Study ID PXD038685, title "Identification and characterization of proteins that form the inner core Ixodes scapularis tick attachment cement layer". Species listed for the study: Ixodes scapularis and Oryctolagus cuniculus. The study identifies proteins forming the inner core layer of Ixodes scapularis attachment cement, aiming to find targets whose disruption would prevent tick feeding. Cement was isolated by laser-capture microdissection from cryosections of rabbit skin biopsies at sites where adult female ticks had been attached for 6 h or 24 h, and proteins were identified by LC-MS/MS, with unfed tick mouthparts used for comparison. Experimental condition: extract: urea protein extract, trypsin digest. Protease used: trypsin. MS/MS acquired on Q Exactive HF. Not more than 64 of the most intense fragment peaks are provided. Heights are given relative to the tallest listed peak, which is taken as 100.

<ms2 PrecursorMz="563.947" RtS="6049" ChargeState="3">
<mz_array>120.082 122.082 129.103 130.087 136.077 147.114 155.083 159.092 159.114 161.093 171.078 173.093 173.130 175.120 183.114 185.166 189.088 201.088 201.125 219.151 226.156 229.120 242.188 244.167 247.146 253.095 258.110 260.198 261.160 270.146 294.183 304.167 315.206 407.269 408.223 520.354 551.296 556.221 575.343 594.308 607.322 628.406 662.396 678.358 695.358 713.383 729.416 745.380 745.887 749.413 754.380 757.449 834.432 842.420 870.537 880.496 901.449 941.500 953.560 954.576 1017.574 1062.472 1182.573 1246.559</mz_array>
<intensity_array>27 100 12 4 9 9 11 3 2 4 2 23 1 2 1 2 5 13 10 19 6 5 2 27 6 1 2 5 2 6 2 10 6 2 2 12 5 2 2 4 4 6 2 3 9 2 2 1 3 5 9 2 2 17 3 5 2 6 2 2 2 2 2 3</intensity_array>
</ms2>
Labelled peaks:
147.114,y1 +K
244.167,y2 +P
315.206,y3 +A
628.406,y6 +SLL
757.449,y7 +E
870.537,y8 +L
1017.574,y9 +M[Oxidation]
745.380,y13²⁺
201.088,b2 +AE
258.110,b3 +G
129.103,y1-H2O
130.087,y1-NH3
226.156,y2-H2O
173.093,a2
136.077,Y immonium
Plausible peptides:
#1 AEGYDHM[Oxidation]LESLLAPK 0.99
Chemical formula: C74H116N18O25S; Theoretical neutral mass: 1688.8080 Da; Share of listed intensity explained: 27%; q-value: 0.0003; Source protein: Vitellogenin domain-containing protein (IscW_ISCW004526, B7PH02); Observed mass: 1688.819 Da; Order not fixed by the main ion series: A1-E2, Y4-H6, S10-L12